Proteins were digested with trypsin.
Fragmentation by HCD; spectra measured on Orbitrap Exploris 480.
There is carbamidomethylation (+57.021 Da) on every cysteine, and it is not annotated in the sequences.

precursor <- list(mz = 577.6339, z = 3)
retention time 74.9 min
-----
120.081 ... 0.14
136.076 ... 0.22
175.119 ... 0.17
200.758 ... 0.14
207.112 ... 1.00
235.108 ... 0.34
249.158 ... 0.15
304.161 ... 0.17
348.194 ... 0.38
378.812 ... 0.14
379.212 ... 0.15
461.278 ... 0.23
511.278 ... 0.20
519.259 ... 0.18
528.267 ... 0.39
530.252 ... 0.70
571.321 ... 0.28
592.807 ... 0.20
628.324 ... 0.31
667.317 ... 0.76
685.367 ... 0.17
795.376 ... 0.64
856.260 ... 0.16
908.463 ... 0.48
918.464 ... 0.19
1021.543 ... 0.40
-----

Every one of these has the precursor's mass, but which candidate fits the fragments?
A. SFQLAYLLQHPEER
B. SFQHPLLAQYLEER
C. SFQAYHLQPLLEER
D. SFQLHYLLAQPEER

SFQLAYLLQHPEER, choice A.

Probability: 99%
Ions assigned: {"F immonium": 120.08, "Y immonium": 136.08, "y1": 175.12, "a2": 207.11, "b2": 235.11, "y2": 304.16, "int. LAY": 348.19, "int. LQH": 379.21, "int. LAYL": 461.28, "y8++": 511.28, "y4": 530.25, "y9++": 592.81, "y10++": 628.32, "y5": 667.32, "y6": 795.38, "y7": 908.46, "y8": 1021.54}